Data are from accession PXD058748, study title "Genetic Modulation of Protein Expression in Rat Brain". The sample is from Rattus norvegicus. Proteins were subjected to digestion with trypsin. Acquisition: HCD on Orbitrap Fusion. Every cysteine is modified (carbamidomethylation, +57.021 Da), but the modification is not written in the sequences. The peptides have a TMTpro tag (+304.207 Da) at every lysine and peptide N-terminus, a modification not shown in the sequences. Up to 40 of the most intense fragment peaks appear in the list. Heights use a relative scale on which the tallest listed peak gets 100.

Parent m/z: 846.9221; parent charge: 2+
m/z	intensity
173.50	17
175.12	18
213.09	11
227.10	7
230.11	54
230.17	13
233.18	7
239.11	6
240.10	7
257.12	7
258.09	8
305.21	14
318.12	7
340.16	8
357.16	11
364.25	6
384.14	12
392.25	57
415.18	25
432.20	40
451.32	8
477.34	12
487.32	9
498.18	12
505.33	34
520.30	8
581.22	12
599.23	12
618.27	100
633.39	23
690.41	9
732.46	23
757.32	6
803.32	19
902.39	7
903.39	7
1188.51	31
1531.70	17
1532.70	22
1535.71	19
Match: SIPMQVDGEPCR (0.90)
Elemental formula: C64[13C]7H118N18[15N]2O23S2; Share of listed intensity explained: 52%; Bonds covered: 5 of 11; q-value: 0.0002; Observed mass: 1691.830 Da; Order taken from the database: P3-D7, G8-E9, P10-C11
Assignments:
175.12	y1
432.20	y3
618.27	y5
1188.51	y10
392.25	b1
505.33	b2
318.12	y2-NH3
415.18	y3-NH3
487.32	b2-H2O
364.25	a1
477.34	a2
227.10	internal EP
258.09	internal PC
357.16	internal PMQ
305.21	cleaved tag